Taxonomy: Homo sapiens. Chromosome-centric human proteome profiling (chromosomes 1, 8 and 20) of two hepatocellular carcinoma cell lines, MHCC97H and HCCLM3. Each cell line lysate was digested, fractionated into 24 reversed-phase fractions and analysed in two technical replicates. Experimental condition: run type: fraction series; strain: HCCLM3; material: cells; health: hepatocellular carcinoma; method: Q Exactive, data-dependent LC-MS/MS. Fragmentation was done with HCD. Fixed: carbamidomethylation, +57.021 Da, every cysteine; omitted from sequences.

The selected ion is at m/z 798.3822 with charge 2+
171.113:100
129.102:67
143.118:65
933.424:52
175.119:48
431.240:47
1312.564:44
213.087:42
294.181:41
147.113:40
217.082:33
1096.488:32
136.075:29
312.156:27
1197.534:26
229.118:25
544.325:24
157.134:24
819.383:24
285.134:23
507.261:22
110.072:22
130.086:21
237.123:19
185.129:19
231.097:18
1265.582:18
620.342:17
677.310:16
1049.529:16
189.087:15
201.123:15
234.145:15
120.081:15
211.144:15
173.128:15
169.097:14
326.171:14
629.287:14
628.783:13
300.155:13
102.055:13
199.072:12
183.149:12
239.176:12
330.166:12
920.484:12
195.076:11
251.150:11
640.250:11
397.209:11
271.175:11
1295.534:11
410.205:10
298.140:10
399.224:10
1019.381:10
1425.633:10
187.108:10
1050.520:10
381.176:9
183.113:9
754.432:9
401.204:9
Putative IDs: {"VAIDTYNCDLHFK": 0.99}
Calculated mass: 1594.7450 Da
Cleavages seen: 10 of 12
From protein: Heterogeneous nuclear ribonucleoprotein U-like protein 1 (HNRNPUL1, Q9BUJ2)
Position in protein: 211-223
Organism: Homo sapiens
Matched peaks:
- 110.07: immonium H
- 120.08: immonium F
- 129.10: y1-H2O
- 130.09: y1-NH3
- 136.08: immonium Y
- 143.12: a2
- 147.11: y1
- 157.13: internal-AI-CO
- 171.11: b2
- 185.13: internal-AI
- 189.09: internal-DT-CO
- 199.07: internal-DT-H2O
- 201.12: internal-ID-CO
- 217.08: internal-DT
- 229.12: internal-ID
- 251.15: internal-LH
- 285.13: internal-HF
- 294.18: y2
- 300.16: internal-AID
- 312.16: internal-IDT-H2O
- 330.17: internal-IDT
- 399.22: b4
- 401.20: internal-AIDT
- 431.24: y3
- 544.33: y4
- 819.38: y6
- 933.42: y7
- 1096.49: y8
- 1197.53: y9
- 1295.53: y10-NH3
- 1312.56: y10